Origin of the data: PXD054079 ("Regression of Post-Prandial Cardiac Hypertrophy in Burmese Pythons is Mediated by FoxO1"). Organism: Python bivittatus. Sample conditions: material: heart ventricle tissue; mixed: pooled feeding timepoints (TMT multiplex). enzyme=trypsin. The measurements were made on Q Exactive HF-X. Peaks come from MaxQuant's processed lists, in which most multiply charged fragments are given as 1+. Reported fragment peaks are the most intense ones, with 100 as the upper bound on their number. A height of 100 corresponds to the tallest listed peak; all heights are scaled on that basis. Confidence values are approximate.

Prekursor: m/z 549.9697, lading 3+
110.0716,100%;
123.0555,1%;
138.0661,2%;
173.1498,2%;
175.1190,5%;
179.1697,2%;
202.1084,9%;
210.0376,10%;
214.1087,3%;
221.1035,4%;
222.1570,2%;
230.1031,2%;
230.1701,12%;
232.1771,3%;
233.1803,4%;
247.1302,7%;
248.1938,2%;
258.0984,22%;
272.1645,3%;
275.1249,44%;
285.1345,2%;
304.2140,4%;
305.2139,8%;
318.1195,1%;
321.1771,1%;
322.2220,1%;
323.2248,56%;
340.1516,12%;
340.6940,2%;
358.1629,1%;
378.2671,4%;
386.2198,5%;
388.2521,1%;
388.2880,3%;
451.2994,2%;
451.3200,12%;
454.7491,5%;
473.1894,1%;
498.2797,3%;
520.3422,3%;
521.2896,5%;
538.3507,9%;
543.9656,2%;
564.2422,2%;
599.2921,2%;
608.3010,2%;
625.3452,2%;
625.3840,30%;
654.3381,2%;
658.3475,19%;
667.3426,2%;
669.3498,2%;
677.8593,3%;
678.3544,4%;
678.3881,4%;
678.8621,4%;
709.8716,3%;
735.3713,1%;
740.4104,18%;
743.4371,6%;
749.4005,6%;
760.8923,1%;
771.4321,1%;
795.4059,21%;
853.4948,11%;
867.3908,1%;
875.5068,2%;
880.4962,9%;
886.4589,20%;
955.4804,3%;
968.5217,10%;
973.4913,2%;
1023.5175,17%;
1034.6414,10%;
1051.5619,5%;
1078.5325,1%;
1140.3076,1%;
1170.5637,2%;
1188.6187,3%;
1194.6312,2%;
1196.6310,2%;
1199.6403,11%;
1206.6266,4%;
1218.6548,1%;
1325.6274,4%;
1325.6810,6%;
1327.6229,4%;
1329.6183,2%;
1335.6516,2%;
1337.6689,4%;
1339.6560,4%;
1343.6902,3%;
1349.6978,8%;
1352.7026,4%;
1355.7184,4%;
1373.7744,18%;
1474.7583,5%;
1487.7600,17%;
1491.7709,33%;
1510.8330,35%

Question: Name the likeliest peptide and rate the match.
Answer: (+304.21)-HHTDLDSSK(+304.21) - 99%

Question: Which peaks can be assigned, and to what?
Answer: y1 at 451.32 | y2 at 538.35 | y3 at 625.38 | y4 at 740.41 | y5 at 853.49 | y6 at 968.52 | y8 at 1206.63 | b3++ at 340.69 | b4 at 795.41 | b5++ at 454.75 | b6 at 1023.52 | b8++ at 599.29 | y2-H2O at 520.34 | y7-H2O at 1051.56 | y8-H2O at 1188.62 | precursor-H2O+++ at 543.97 | Imm-H at 110.07 | intact tag at 305.21

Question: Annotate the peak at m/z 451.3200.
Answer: That's y1 at m/z 451.3200, in other words the last residue (K), charge 1+.

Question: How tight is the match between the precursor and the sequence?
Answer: Calculation gives m/z 549.9697, hence an error of 0.0 ppm.

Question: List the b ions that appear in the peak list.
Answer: b3, b4, b5, b6 and b8.

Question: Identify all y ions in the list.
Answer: y1, y2, y3, y4, y5, y6 and y8.